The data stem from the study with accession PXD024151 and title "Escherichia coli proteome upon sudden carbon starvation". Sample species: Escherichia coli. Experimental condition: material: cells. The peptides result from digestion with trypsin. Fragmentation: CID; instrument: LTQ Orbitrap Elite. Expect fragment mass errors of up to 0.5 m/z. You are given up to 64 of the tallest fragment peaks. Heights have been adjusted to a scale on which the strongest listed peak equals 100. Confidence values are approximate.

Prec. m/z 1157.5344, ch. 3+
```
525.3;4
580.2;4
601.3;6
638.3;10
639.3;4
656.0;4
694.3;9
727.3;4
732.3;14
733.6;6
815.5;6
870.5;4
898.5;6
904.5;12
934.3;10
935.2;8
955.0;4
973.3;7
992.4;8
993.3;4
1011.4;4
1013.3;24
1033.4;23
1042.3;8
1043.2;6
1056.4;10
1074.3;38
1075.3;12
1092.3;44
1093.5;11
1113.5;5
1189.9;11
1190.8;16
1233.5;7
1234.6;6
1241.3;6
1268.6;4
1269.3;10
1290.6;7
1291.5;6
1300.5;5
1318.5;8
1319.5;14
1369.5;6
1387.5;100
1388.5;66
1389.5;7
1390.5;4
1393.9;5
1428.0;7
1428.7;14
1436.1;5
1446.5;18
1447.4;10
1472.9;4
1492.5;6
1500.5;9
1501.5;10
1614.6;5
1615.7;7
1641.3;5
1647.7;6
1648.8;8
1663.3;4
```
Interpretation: TADAELCETGTPEQPGKQNLPGAEEGDGFFYAK
ID confidence: 99%
Elemental formula: C150H224N38O55S | Cleavages seen: 12 of 32 | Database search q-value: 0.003 | Source protein: Ribosomal RNA small subunit methyltransferase B (rsmB, Q8XEE5) | Protein positions: 393-425 | Protein's organism: Escherichia coli | Observed mass: 3469.581 Da
Fragment assignments: b(6)+ 601.3 | y(13)++ 694.3 | y(6)+ 732.3 | y(8)+ 904.5 | b(9)+ 934.3 | b(10)-H2O+ 973.3 | y(19)++ 1013.3 | y(9)+ 1033.4 | b(20)++ 1042.3 | b(11)-H2O+ 1074.3 | b(11)-H2O+ iso1 1075.3 | b(11)+ 1092.3 | b(11)+ iso1 1093.5 | y(22)++ 1189.9 | y(11)+ 1233.5 | y(11)+ iso1 1234.6 | y(24)++ 1269.3 | b(13)-H2O+ 1300.5 | b(13)+ 1318.5 | y(25)++ 1319.5 | y(13)+ 1387.5 | y(13)+ iso1 1388.5 | y(27)++ 1436.1 | b(14)+ 1446.5 | b(14)+ iso1 1447.4 | y(15)+ 1614.6